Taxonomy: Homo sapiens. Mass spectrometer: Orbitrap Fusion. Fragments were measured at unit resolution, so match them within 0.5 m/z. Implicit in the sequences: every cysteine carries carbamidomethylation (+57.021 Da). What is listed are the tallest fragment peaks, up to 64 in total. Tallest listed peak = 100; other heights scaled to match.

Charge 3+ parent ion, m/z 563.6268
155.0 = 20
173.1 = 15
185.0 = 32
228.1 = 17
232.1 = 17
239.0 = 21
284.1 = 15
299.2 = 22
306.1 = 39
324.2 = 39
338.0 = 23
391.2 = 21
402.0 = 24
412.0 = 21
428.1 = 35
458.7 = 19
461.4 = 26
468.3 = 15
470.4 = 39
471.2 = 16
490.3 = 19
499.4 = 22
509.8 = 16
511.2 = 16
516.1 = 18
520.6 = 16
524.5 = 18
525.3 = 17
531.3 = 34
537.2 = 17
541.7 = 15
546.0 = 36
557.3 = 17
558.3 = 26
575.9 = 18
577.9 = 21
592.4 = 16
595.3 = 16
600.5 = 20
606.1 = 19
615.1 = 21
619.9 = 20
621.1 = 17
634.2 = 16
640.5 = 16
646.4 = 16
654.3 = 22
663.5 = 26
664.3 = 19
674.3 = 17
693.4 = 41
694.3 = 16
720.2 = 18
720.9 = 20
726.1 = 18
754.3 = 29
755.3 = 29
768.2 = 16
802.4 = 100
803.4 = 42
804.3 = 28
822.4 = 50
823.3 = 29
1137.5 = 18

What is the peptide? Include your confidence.
K(+8.01)LNSTSDIEEK(+8.01)ENR(+10.01)
Reliability: confident, 99%
Alternatives: none in contention

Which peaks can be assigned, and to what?
185.0	y1
232.1	b2-H2O
299.2	y2
428.1	y3
468.3	y7^2+
619.9	y10^2+
663.5	y11^2+
693.4	y5
694.3	y5 13C
720.2	y12^2+
754.3	b7
822.4	y6
823.3	y6 13C
1137.5	y9